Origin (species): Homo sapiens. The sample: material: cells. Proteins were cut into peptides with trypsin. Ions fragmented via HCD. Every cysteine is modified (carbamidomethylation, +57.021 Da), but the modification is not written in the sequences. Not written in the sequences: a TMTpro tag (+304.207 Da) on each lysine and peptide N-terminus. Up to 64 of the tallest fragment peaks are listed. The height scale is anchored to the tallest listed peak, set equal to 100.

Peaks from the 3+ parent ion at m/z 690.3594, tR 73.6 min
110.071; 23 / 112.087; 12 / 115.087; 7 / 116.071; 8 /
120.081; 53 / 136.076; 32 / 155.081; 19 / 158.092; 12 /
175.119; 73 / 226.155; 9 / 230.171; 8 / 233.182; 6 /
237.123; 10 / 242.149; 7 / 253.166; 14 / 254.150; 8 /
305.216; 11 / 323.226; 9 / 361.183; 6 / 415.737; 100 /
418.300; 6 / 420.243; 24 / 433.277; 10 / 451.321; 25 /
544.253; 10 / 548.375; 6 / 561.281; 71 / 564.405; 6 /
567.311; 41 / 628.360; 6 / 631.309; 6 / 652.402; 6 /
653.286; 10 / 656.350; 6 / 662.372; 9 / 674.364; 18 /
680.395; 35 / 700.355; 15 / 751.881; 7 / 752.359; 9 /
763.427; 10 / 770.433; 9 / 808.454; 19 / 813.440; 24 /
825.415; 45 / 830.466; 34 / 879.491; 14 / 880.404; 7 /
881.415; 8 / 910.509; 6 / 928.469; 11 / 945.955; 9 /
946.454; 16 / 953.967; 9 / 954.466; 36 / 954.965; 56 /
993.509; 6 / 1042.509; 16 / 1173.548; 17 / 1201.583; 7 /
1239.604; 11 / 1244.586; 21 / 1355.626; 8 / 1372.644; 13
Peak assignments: 175.119 (y1) | 561.281 (y5) | 830.466 (y7) | 415.737 (y7^2+) | 631.309 (y11^2+) | 751.881 (y13^2+) | 825.415 (y14^2+) | 420.243 (b1) | 567.311 (b2) | 680.395 (b3) | 808.454 (b4) | 879.491 (b5) | 1239.604 (b8) | 158.092 (y1-17) | 544.253 (y5-17) | 700.355 (y6-17) | 813.440 (y7-17) | 928.469 (y8-17) | 1042.509 (y9-17) | 1173.548 (y10-17) | 1244.586 (y11-17) | 1372.644 (y12-17) | 993.509 (b6-17) | 652.402 (a3) | 242.149 (int(LQ)) | 112.087 (immonium R-17) | 120.081 (immonium F) | 305.216 (whole tag)
ID: DFLQAMNDIRPSAMR
Estimated confidence: 0.99
Elemental formula: C82[13C]7H146N24[15N]2O26S2
Error: +2.2 ppm
Bonds covered: 8 of 14
Source protein: ATPase family gene 2 protein homolog A (AFG2A, Q8NB90)
Residues: 601-615
Species: Homo sapiens
Measured neutral mass: 2068.056 Da
Order not shown by the fragments: M6-D8, I9-R10, P11-M14